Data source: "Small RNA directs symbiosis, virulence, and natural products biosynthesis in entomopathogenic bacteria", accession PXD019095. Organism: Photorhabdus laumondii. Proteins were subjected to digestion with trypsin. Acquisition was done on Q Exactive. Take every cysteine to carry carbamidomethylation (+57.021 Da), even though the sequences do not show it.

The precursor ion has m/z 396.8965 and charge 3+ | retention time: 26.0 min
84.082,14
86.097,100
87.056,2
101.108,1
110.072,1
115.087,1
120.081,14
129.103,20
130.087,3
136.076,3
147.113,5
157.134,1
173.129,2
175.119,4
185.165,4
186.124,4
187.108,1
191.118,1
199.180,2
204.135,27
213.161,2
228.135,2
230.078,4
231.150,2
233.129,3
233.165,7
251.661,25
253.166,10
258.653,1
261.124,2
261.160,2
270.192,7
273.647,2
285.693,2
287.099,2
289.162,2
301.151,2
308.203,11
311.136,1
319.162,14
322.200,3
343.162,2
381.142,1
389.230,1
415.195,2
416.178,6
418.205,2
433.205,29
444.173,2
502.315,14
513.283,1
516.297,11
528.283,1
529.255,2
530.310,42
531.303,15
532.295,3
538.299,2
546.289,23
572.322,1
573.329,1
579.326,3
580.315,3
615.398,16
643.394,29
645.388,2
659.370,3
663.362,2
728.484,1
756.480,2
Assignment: IRPYLLNDGK (almost certain)
Modifications: none; Theoretical neutral mass: 1187.6663 Da; Precursor mass error: +1.2 ppm; Intensity explained: 76%; Bonds covered: 8 of 9; Source protein: Succinate dehydrogenase iron-sulfur subunit (sdhB, A0A6L9JN43); Location: 117-126
What each peak is: y1 (147.113); y2 (204.135); y3 (319.162); y4 (433.205); y5 (546.289); y5^2+ (273.647); y6 (659.370); y9^2+ (538.299); b2 (270.192); b4 (530.310); b5 (643.394); b5^2+ (322.200); b6 (756.480); y1-H2O (129.103); y1-NH3 (130.087); y2-H2O (186.124); y2-NH3 (187.108); y3-H2O (301.151); y4-H2O (415.195); y4-NH3 (416.178); y5-H2O (528.283); b2-NH3 (253.166); b3-H2O^2+ (175.119); b4-NH3 (513.283); a4 (502.315); a5 (615.398); a6 (728.484); internal LN (228.135); internal ND (230.078); internal PY-CO (233.129); internal PY (261.124); internal NDG (287.099); internal LND (343.162); imm. K-NH3 (84.082); imm. L/I (86.097); imm. N (87.056); imm. K (101.108); imm. Y (136.076)